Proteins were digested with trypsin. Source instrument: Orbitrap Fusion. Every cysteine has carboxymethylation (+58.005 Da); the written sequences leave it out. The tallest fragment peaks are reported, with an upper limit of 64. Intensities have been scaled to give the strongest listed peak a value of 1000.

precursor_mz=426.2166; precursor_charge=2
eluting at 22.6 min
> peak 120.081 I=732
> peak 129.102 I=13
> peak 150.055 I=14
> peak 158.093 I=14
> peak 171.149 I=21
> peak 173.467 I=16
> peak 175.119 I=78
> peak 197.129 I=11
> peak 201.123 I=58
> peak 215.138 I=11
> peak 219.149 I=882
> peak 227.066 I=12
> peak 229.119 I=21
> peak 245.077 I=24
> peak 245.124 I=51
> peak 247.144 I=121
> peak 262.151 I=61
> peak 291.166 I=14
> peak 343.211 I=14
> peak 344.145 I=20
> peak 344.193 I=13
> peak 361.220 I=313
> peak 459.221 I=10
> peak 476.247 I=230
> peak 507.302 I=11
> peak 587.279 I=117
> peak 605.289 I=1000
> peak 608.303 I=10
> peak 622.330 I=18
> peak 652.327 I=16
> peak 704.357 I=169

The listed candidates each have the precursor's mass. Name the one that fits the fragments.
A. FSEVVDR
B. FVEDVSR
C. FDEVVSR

The answer is FVEDVSR, option B.

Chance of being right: 99%
Identified fragments:
- imm F, 120.081
- y1-NH3, 158.093
- y1, 175.119
- internal VE-CO, 201.123
- a2, 219.149
- internal ED-H2O, 227.066
- internal VE, 229.119
- internal ED, 245.077
- y2-NH3, 245.124
- b2, 247.144
- y2, 262.151
- y3-H2O, 343.211
- internal VED, 344.145
- y3-NH3, 344.193
- y3, 361.220
- y4-NH3, 459.221
- y4, 476.247
- y5-H2O, 587.279
- y5, 605.289
- y6, 704.357